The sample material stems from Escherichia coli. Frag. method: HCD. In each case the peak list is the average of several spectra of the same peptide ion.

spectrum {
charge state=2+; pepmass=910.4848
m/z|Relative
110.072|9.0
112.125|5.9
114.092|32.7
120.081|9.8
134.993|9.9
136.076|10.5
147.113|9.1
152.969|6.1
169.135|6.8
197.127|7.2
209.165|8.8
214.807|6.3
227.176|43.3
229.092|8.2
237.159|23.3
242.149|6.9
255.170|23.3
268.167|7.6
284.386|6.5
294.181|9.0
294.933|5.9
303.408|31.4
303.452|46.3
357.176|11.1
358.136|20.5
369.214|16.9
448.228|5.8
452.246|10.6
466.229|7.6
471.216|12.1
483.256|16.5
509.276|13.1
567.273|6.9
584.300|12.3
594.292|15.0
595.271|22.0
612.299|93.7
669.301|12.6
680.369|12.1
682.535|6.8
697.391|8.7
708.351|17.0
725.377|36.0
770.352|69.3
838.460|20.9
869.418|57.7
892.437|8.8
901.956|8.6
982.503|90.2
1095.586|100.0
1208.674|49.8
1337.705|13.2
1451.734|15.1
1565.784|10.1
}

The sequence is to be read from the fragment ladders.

Neutral precursor mass: 1818.955 Da, from m/z 910.4848 at charge 2+.

Take water plus a proton (19.018) as the start and read the y series from the C-terminus:
y1 147.113: +128.095 = K
y2 294.181: +147.068 = F
y4 452.246: +158.065 = a gap that fits A + S, or G + T (order open)
y5 509.276: +57.030 = G
y(n) 669.301: +160.025 = a gap that fits C + G (order open)
y(n) 770.352: +101.051 = T
y(n) 869.418: +99.066 = V
y(n) 982.503: +113.085 = L/I
y(n) 1095.586: +113.083 = L/I
y(n) 1208.674: +113.088 = L/I
y(n) 1337.705: +129.031 = E
y(n) 1451.734: +114.029 = N
y(n) 1565.784: +114.050 = N
Last y ion to MH+: 254.18 = an unassigned stretch

b ladder as read from the N-terminus, with a proton (1.007) as the base:
b(n) 255.170: +254.163 = an unassigned stretch
b(n) 369.214: +114.044 = N
b(n) 483.256: +114.042 = N
b(n) 612.299: +129.043 = E
b(n) 725.377: +113.078 = L/I
b(n) 838.460: +113.083 = L/I

Sequence with mass gaps: <gap 254.163>NNELLLVT<gap 160.025>G<gap 158.065>FK. L = Leu or Ile.

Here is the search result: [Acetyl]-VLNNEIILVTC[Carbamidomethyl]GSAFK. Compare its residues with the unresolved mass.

254.163 Da is [Acetyl]-VL, whose residues add up to 254.163.
160.025 Da is C[Carbamidomethyl], whose residues add up to 160.031.
158.065 Da is SA, whose residues add up to 158.069.
Total: 1818.955 Da calculated, 1818.955 Da from the precursor.

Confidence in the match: secure
Ions assigned:
- y1, 147.113
- y2, 294.181
- y4, 452.246
- y5, 509.276
- y6, 669.301
- y7, 770.352
- y8, 869.418
- y9, 982.503
- y10, 1095.586
- y11, 1208.674
- y12, 1337.705
- y13, 1451.734
- y14, 1565.784
- b2, 255.170
- b3, 369.214
- b4, 483.256
- b5, 612.299
- b6, 725.377
- b7, 838.460
- b2-H2O, 237.159
- b4-NH3, 466.229
- b5-H2O, 594.292
- b5-NH3, 595.271
- b6-NH3, 708.351
- a1, 114.092
- a2, 227.176
- a5, 584.300
- a6, 697.391
- internal-NN, 229.092
- internal-NEI, 357.176
- internal-NNE, 358.136
- internal-LNNE, 471.216
- F immonium, 120.081